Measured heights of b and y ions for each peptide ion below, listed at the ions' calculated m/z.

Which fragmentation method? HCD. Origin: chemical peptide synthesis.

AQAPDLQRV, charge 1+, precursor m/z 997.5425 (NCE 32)
[200.103,7] <b2>;[271.140,8] <b3>;[274.187,7] <y2>;[368.193,3] <b4>;[402.246,7] <y3>;[515.330,100] <y4>;
[596.304,8] <b6>;[724.362,7] <b7>;[727.410,9] <y6>;[798.447,6] <y7>;[880.464,15] <b8>

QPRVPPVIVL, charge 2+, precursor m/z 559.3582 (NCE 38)
[132.102,9] <y1>;[231.170,23] <y2>;[289.674,31] <b5^2+>;[338.200,12] <b6^2+>;[382.220,6] <b3>;[387.735,2] <b7^2+>;
[481.288,14] <b4>;[578.341,1] <b5>;[675.394,2] <b6>;[774.462,100] <b7>;[887.546,53] <b8>;[986.615,2] <b9>

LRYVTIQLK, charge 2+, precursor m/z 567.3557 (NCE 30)
[147.113,47] <y1>;[260.197,47] <y2>;[388.255,7] <y3>;[437.761,13] <b7^2+>;[633.372,27] <b5>;[746.456,53] <b6>;
[864.519,13] <y7>;[874.515,100] <b7>;[987.599,40] <b8>

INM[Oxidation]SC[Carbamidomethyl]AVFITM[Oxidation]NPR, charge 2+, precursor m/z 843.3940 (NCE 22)
[228.134,7] <b2>;[272.172,14] <y2>;[375.170,14] <b3>;[386.215,10] <y3>;[462.202,7] <b4>;[533.250,14] <y4>;
[622.232,7] <b5>;[634.298,62] <y5>;[693.269,14] <b6>;[729.831,21] <y12^2+>;[747.382,34] <y6>;[786.852,17] <y13^2+>;
[792.338,38] <b7>;[894.450,100] <y7>;[939.406,21] <b8>;[993.519,31] <y8>;[1052.490,21] <b9>;[1064.556,28] <y9>;
[1153.538,3] <b10>;[1224.586,14] <y10>;[1311.618,31] <y11>;[1458.654,7] <y12>

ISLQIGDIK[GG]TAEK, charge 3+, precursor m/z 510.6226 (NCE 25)
[147.113,8] <y1>;[201.123,32] <b2>;[276.155,4] <y2>;[314.207,1] <b3>;[345.693,4] <y5^2+>;[347.193,6] <y3>;
[402.235,12] <y6^2+>;[442.266,19] <b4>;[448.240,23] <y4>;[459.748,3] <y7^2+>;[488.259,12] <y8^2+>;[544.801,16] <y9^2+>;
[555.350,5] <b5>;[608.830,24] <y10^2+>;[665.372,56] <y11^2+>;[690.378,25] <y5>;[692.378,2] <b12^2+>;[708.888,100] <y12^2+>;
[727.398,12] <b7>;[803.462,9] <y6>;[840.483,2] <b8>;[918.489,9] <y7>;[975.511,40] <y8>;[1088.595,28] <y9>;
[1216.653,3] <y10>

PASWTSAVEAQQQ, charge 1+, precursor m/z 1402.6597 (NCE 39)
[147.076,14] <y1>;[169.097,66] <b2>;[256.129,100] <b3>;[275.135,8] <y2>;[442.208,19] <b4>;[543.256,13] <b5>;
[630.288,7] <b6>;[701.325,9] <b7>

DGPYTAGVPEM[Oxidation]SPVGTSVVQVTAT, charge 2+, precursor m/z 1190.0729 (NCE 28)
[191.103,3] <y2>;[270.108,5] <b3>;[292.150,4] <y3>;[391.219,4] <y4>;[433.172,5] <b4>;[519.277,10] <y5>;
[534.219,9] <b5>;[605.257,11] <b6>;[618.346,3] <y6>;[662.278,20] <b7>;[761.346,100] <b8>;[858.399,2] <b9>;
[962.515,1] <y10>;[987.442,2] <b10>;[1134.477,4] <b11>;[1158.636,4] <y12>;[1221.509,4] <b12>;[1245.668,3] <y13>;
[1417.630,3] <b14>;[1618.799,3] <y16>

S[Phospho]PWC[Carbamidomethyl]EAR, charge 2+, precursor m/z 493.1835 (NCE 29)
[175.119,10] <y1>;[246.156,13] <y2>;[265.058,2] <b2>;[361.158,4] <y5^2+>;[375.199,10] <y3>;[409.684,36] <y6^2+>;
[451.138,4] <b3>;[535.229,100] <y4>;[721.309,34] <y5>;[818.361,6] <y6>